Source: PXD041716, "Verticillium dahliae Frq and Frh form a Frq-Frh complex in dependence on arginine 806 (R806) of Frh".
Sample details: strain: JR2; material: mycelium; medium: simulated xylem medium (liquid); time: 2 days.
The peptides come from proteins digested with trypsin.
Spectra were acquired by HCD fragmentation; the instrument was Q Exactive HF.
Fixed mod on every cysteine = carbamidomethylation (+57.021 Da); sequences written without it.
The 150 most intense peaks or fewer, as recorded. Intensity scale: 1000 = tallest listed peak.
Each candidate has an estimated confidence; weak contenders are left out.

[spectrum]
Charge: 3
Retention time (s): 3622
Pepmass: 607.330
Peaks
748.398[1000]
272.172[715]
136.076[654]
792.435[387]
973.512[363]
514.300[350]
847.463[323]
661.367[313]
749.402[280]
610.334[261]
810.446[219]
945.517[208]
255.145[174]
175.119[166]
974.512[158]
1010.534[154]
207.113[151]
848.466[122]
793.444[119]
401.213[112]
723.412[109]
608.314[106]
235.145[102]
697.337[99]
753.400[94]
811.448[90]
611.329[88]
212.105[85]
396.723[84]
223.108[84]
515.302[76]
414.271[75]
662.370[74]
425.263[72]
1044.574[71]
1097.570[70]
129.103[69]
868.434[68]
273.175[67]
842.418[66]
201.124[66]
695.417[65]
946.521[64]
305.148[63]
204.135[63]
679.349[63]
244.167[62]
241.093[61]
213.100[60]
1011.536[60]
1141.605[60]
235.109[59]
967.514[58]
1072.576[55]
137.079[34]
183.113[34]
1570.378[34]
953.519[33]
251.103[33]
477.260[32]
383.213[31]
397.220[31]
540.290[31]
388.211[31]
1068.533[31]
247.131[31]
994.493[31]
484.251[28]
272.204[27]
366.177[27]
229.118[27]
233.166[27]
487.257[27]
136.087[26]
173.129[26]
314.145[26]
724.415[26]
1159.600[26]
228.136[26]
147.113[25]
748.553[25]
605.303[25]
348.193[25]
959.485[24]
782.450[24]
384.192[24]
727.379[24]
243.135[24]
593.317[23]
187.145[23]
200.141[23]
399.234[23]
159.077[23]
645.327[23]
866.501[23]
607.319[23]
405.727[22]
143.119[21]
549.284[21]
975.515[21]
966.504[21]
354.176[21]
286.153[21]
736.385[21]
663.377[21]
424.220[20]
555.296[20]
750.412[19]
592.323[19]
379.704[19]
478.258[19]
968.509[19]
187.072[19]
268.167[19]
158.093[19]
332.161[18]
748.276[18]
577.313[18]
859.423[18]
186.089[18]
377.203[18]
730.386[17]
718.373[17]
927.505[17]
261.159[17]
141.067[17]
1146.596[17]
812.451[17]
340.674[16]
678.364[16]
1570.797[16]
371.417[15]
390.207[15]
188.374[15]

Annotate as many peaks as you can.
| m/z | ion |
|---|---|
| 136.076 | Imm-Y |
| 137.079 | Imm-Y+i |
| 158.093 | y1-NH3 |
| 173.129 | int. LS-CO |
| 175.119 | y1 |
| 183.113 | int. LS-H2O |
| 200.141 | int. NL-CO |
| 201.124 | int. LS |
| 207.113 | int. SF-CO |
| 212.105 | int. PN |
| 223.108 | int. SY-CO |
| 228.136 | int. NL |
| 233.166 | int. FI-CO |
| 235.109 | int. SF |
| 243.135 | int. IE |
| 251.103 | int. SY |
| 255.145 | y2-NH3 |
| 261.159 | int. FI |
| 272.172 | y2 |
| 273.175 | y2+i |
| 286.153 | b2 |
| 348.193 | int. SFI |
| 384.192 | y3-NH3 |
| 396.723 | b7-H2O^2 |
| 399.234 | b3 |
| 401.213 | y3 |
| 405.727 | b7^2 |
| 478.258 | b8-H2O^2 |
| 487.257 | b8^2 |
| 514.300 | y4 |
| 515.302 | y4+i |
| 549.284 | y9^2 |
| 592.323 | b5-H2O |
| 610.334 | b5 |
| 645.327 | b11-NH3^2 |
| 661.367 | y5 |
| 662.370 | y5+i |
| 663.377 | y5+2i |
| 695.417 | a6 |
| 723.412 | b6 |
| 724.415 | b6+i |
| 730.386 | y6-H2O |
| 748.398 | y6 |
| 749.402 | y6+i |
| 750.412 | y6+2i |
| 782.450 | a7 |
| 792.435 | b7-H2O |
| 793.444 | b7-H2O+i |
| 810.446 | b7 |
| 811.448 | b7+i |
| 812.451 | b7+2i |
| 847.463 | y7 |
| 848.466 | y7+i |
| 945.517 | a8 |
| 946.521 | a8+i |
| 973.512 | b8 |
| 974.512 | b8+i |
| 975.515 | b8+2i |
| 1010.534 | y8 |
| 1011.536 | y8+i |
| 1072.576 | b9 |
| 1097.570 | y9 |
| 1141.605 | b10-H2O |
| 1159.600 | b10 |

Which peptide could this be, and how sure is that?
ERLPNLSYVSFIEPR
How sure: 0.99
Alternative assignments: n/a

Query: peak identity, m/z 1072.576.
It is b9 at m/z 1072.576: the first 9 residues (ERLPNLSYV), charge 1+.

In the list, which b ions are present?
b2, b3, b5, b6, b7, b8, b9 and b10.

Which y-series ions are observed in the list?
y1, y2, y3, y4, y5, y6, y7, y8 and y9.

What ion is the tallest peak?
The identity of the m/z 748.398 peak is y6: the last 6 residues (SFIEPR), charge 1+.